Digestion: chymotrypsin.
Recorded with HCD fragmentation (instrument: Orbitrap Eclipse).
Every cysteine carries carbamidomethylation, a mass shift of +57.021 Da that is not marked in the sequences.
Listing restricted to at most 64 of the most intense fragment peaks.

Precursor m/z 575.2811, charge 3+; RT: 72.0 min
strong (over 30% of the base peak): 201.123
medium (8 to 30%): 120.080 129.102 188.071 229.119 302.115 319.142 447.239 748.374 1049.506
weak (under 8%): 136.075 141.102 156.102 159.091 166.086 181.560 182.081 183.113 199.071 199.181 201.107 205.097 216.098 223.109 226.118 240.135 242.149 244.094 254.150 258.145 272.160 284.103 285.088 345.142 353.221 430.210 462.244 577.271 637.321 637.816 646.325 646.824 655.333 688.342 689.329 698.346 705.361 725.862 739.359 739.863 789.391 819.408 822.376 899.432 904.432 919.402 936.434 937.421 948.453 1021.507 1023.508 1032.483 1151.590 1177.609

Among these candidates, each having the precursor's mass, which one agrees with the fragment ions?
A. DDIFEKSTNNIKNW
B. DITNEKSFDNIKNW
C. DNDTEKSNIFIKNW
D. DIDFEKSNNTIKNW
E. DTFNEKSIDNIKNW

Best fit: B
Matched b and y ion counts: 4 for A, 8 for B, 3 for C, 5 for D and 5 for E.

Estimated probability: 99%
Ion assignments: F immonium = 120.080, W immonium = 159.091, a2 = 201.123, y1 = 205.097, int(TN) = 216.098, b2 = 229.119, int(EK-H2O) = 240.135, int(NE) = 244.094, int(EK) = 258.145, y2-NH3 = 302.115, y2 = 319.142, int(TNE) = 345.142, y3-NH3 = 430.210, y3 = 447.239, y11-NH3^2 = 689.329, y12-H2O^2 = 739.359, y12-NH3^2 = 739.863, y12^2 = 748.374, y6 = 789.391, y8 = 1023.508, b9-H2O = 1032.483, y9 = 1151.590